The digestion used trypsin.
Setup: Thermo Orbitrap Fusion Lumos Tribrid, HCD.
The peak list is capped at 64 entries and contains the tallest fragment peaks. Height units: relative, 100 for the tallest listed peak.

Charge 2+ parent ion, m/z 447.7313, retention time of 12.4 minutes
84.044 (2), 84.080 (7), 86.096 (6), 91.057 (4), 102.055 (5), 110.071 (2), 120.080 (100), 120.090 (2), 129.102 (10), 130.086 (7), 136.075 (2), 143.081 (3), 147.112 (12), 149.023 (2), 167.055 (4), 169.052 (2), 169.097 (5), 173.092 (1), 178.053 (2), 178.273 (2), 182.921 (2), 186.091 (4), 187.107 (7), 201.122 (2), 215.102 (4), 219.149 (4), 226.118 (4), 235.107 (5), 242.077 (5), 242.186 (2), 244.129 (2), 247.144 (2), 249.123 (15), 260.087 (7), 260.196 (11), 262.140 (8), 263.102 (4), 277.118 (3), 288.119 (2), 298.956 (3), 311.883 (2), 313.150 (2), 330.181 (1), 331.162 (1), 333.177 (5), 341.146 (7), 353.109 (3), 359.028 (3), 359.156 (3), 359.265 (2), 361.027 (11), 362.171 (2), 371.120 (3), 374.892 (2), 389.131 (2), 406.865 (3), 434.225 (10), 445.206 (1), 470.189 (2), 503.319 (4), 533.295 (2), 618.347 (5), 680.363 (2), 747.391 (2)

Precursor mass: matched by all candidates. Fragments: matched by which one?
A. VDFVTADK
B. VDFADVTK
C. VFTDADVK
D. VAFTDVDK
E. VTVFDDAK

Answer: A

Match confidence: high
Fragment ions:
84.080: K-NH3 immonium
120.080: F immonium
129.102: y1-H2O
130.086: y1-NH3
147.112: y1
173.092: internal TA
187.107: a2
201.122: internal VT
215.102: b2
219.149: internal FV-CO
235.107: internal DF-CO
244.129: y2-H2O
247.144: internal FV
262.140: y2
263.102: internal DF
288.119: internal TAD
333.177: y3
362.171: b3
434.225: y4
533.295: y5
680.363: y6